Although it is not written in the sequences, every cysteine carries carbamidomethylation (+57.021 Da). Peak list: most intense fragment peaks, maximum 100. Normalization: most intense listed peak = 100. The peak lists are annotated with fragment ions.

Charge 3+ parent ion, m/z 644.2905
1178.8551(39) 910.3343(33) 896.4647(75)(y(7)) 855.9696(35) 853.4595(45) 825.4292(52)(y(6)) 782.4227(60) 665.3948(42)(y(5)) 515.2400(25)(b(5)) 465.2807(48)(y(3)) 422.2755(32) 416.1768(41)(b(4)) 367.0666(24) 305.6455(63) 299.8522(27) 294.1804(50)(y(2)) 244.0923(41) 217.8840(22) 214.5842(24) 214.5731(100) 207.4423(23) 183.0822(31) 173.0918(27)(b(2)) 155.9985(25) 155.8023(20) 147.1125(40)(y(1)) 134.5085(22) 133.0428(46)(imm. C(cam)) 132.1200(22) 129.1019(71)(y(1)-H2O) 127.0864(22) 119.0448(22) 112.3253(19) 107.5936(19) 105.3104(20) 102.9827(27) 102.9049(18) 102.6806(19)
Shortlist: {"ATNEVGSDTCACTVK[Carbamyl]FK": "high"}
PTMs: carbamylation on K15
Mass error: -3.3 ppm
Matched intensity: 38%
Protein match: Titin (Ttn, A2ASS6)
Protein positions: 7420-7436
Taxon: Mus musculus
Residues whose order the peaks leave open: A1-T2, N3-E4, G6-C10, T13-V14

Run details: Organism of origin: Mus musculus. Conditions of this sample: genotype: PABPN1 knockdown (shRNA); extract: acetyl-lysine peptide enrichment. The protease here was trypsin. Measured on Q Exactive.